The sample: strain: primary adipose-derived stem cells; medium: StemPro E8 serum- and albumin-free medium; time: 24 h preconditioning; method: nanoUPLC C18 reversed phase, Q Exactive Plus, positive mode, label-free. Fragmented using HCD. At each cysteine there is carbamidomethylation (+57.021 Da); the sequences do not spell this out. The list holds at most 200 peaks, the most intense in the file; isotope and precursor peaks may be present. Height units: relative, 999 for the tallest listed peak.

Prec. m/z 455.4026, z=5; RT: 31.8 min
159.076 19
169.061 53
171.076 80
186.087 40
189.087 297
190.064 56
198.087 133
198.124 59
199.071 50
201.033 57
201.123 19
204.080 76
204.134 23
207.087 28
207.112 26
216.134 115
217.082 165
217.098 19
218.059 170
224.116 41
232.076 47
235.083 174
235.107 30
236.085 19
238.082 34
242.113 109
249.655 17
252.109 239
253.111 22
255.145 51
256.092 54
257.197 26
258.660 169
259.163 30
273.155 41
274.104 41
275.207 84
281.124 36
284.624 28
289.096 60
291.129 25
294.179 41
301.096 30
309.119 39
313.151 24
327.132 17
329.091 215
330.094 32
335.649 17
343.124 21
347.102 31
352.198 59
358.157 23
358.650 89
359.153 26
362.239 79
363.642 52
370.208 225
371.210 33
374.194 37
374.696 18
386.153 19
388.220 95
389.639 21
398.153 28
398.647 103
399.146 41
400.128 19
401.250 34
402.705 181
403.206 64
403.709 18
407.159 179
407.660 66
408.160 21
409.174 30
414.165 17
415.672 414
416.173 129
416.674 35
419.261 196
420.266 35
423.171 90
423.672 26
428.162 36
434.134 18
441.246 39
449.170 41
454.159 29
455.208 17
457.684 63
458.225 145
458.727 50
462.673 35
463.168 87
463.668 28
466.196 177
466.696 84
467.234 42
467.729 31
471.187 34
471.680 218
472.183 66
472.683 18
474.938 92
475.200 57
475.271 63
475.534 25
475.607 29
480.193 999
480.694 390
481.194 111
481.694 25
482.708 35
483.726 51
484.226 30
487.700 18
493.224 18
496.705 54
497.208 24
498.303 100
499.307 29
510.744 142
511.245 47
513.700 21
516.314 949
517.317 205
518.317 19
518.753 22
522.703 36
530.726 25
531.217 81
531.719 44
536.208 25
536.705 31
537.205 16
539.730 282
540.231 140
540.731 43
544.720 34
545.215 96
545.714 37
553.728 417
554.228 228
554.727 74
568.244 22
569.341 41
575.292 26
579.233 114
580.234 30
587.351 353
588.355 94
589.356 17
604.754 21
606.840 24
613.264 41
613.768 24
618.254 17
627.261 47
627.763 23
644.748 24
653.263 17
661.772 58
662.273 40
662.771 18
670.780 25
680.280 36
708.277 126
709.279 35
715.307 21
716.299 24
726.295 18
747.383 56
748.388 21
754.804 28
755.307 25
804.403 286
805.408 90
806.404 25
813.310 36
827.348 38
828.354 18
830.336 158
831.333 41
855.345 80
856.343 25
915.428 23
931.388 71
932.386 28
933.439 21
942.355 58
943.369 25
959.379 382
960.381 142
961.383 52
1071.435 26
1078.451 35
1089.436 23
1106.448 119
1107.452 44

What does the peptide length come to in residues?
Length: 19 residues.

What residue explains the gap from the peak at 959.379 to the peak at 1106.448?
Between the peaks lies a gap of 147.069, matching phenylalanine (F), for which the residue mass is 147.068.

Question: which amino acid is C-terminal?
Lysine, i.e. K.

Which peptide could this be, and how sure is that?
NHCRFDEFFSEGCAPGSKK
Confidence: 99%

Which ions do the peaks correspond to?
189.087 SE-CO internal, 190.064 GC-CO internal, 198.124 SK-H2O internal, 199.071 SE-H2O internal, 204.080 CA-CO internal, 207.112 FS-CO internal, 216.134 SK internal, 217.082 SE internal, 217.098 FS-H2O internal, 218.059 GC internal, 224.116 a2, 232.076 CA internal, 235.083 b2-NH3, 235.107 FS internal, 236.085 b2-NH3+i, 242.113 PGS internal, 249.655 y5-H2O²⁺, 252.109 b2, 253.111 b2+i, 255.145 GSK-H2O internal, 256.092 SEG-H2O internal, 257.197 y2-H2O, 258.660 y5²⁺, 259.163 y5²⁺+i, 273.155 GSK internal, 274.104 SEG internal, 275.207 y2, 284.624 b4²⁺, 289.096 GCA internal, 294.179 y6²⁺, 313.151 APGS internal, 329.091 EGC-H2O internal, 330.094 EGC-H2O internal+i, 347.102 EGC internal, 358.157 b5²⁺, 362.239 y3, 370.208 PGSK internal, 371.210 PGSK internal+i, 374.194 y7²⁺, 374.696 y7²⁺+i, 401.250 y4-H2O, 402.705 y8²⁺, 403.206 y8²⁺+i, 403.709 y8²⁺+2i, 407.159 b6-NH3²⁺, 407.660 b6-NH3²⁺+i, 408.160 b6-NH3²⁺+2i, 415.672 b6²⁺, 416.173 b6²⁺+i, 416.674 b6²⁺+2i, 419.261 y4, 420.266 y4+i, 434.134 SEGC internal, 458.225 y9-H2O²⁺, 458.727 y9-H2O²⁺+i, 471.187 b7-H2O²⁺, 471.680 b7-NH3²⁺, 472.183 b7-NH3²⁺+i, 472.683 b7-NH3²⁺+2i, 480.193 b7²⁺, 480.694 b7²⁺+i, 481.194 b7²⁺+2i, 481.694 b7²⁺+3i, 498.303 y5-H2O, 499.307 y5-H2O+i, 510.744 y10²⁺, 511.245 y10²⁺+i, 516.314 y5, 517.317 y5+i, 518.317 y5+2i, 544.720 b8-H2O²⁺, 545.215 b8-NH3²⁺, 545.714 b8-NH3²⁺+i, 553.728 b8²⁺, 554.228 b8²⁺+i, 554.727 b8²⁺+2i, 568.244 b4, 569.341 y6-H2O, 579.233 CRFD internal, 580.234 CRFD internal+i, 587.351 y6, 588.355 y6+i, 589.356 y6+2i, 618.254 b9-H2O²⁺, 627.261 b9²⁺, 627.763 b9²⁺+i, 661.772 b10-H2O²⁺, 662.273 b10-H2O²⁺+i, 662.771 b10-H2O²⁺+2i, 670.780 b10²⁺, 715.307 b5, 726.295 b11-H2O²⁺, 747.383 y7, 748.388 y7+i, 754.804 b12-H2O²⁺, 755.307 b12-H2O²⁺+i, 804.403 y8, 805.408 y8+i, 806.404 y8+2i, 813.310 b6-NH3, 830.336 b6, 831.333 b6+i, 915.428 y9-H2O, 931.388 a7, 932.386 a7+i, 933.439 y9, 942.355 b7-NH3, 959.379 b7, 960.381 b7+i, 961.383 b7+2i, 1078.451 a8, 1106.448 b8, 1107.452 b8+i

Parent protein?
Serotransferrin (TF, P02787), residues 491 to 509.

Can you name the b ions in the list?
b2, b4, b5, b6, b7, b8, b9 and b10.

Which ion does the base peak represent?
m/z 480.193 is due to b7²⁺, that is, the first 7 residues (NHCRFDE), charge 2+.